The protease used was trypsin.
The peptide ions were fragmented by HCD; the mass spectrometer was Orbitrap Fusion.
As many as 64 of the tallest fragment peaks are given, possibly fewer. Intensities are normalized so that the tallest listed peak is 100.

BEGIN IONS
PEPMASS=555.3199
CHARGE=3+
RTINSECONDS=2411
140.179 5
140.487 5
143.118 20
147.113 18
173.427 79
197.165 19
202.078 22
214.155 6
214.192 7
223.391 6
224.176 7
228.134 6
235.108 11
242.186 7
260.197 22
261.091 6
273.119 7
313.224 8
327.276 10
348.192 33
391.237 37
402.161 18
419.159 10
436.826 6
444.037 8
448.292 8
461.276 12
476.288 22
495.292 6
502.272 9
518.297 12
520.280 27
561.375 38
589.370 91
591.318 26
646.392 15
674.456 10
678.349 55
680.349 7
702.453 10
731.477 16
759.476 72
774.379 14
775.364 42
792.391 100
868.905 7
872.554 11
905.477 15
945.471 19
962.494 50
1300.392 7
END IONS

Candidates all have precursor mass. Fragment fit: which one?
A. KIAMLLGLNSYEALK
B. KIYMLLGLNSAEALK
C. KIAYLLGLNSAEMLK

It is C, KIAYLLGLNSAEMLK.

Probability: 0.99
Assignments: y1 at 147.113, y2 at 260.197, y3 at 391.237, y4 at 520.280, y5 at 591.318, y6 at 678.349, y7 at 792.391, y8 at 905.477, y9 at 962.494, b2 at 242.186, b3 at 313.224, b4 at 476.288, b5 at 589.370, b6 at 702.453, b7 at 759.476, b8 at 872.554, y4-H2O at 502.272, y7-H2O at 774.379, y7-NH3 at 775.364, y9-NH3 at 945.471, b2-H2O at 224.176, a2 at 214.192, a4 at 448.292, a5 at 561.375, a6 at 674.456, a7 at 731.477, internal LN at 228.134, internal AY at 235.108, internal EM at 261.091, internal NSA at 273.119, internal IAY at 348.192, internal NSAE at 402.161, internal SAEM at 419.159, internal IAYL at 461.276